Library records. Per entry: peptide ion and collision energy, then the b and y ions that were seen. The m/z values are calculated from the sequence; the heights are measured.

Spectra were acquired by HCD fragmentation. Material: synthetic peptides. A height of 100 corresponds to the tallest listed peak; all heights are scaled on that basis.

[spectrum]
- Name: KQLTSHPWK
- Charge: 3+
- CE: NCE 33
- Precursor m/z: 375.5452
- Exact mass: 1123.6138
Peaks
147.1128,20 = y1
215.6261,17 = y3^2
327.6715,3 = y5^2
333.1921,58 = y2
348.1954,2 = b6^2
370.2449,4 = b3
378.1954,6 = y6^2
430.2449,100 = y3
434.7374,2 = y7^2
471.2926,1 = b4
489.7614,7 = b8^2
558.3246,8 = b5
567.3038,6 = y4
654.3358,9 = y5
695.3835,4 = b6
755.3835,16 = y6
868.4676,3 = y7

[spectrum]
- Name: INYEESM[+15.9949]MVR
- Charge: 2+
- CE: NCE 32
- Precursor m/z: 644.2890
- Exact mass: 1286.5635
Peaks
175.1190,56 = y1
228.1343,100 = b2
274.1874,11 = y2
391.1976,13 = b3
552.2632,17 = y4
639.2953,50 = y5
768.3379,88 = y6
897.3805,64 = y7
1060.4438,66 = y8
1174.4867,21 = y9

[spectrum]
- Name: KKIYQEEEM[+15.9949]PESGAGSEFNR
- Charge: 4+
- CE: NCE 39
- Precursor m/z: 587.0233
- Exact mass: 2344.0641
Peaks
129.1022,100 = b2^2
175.1190,60 = y1
257.1972,10 = b2
289.1619,26 = y2
370.2813,8 = b3
436.2303,78 = y3
460.2478,10 = b7^2
524.7691,20 = b8^2
533.3446,4 = b4
565.2729,36 = y4
598.2868,28 = b9^2
652.3049,25 = y5
661.4032,7 = b5
709.3264,70 = y6
780.3635,15 = y7
837.3849,23 = y8
924.4170,37 = y9
1048.5310,8 = b8
1195.5664,6 = b9

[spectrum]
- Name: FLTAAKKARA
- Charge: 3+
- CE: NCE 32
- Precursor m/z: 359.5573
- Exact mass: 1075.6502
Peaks
246.1561,8 = y2
261.1598,7 = b2
287.1952,25 = y5^2
317.1932,28 = y3
322.7137,41 = y6^2
358.2323,38 = y7^2
408.7561,73 = y8^2
445.2881,100 = y4
465.2982,25 = y9^2
573.3831,68 = y5
644.4202,82 = y6
715.4573,46 = y7
816.5050,16 = y8

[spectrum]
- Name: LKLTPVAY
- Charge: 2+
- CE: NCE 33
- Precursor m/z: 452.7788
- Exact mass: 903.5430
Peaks
182.0812,100 = y1
242.1863,7 = b2
253.1183,33 = y2
277.1891,4 = b5^2
352.1867,1 = y3
355.2704,4 = b3
449.2395,9 = y4
456.3181,10 = b4
553.3708,3 = b5
652.4392,11 = b6
723.4763,8 = b7
791.4662,2 = y7

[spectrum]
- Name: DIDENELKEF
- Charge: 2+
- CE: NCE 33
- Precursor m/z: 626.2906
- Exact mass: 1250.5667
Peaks
166.0863,100 = y1
229.1183,48 = b2
295.1288,7 = y2
344.1452,24 = b3
423.2238,55 = y3
473.1878,6 = b4
536.3079,18 = y4
587.2308,3 = b5
665.3505,6 = y5
716.2733,12 = b6
779.3934,13 = y6
908.4360,6 = y7
1023.4630,27 = y8
1086.4950,7 = b9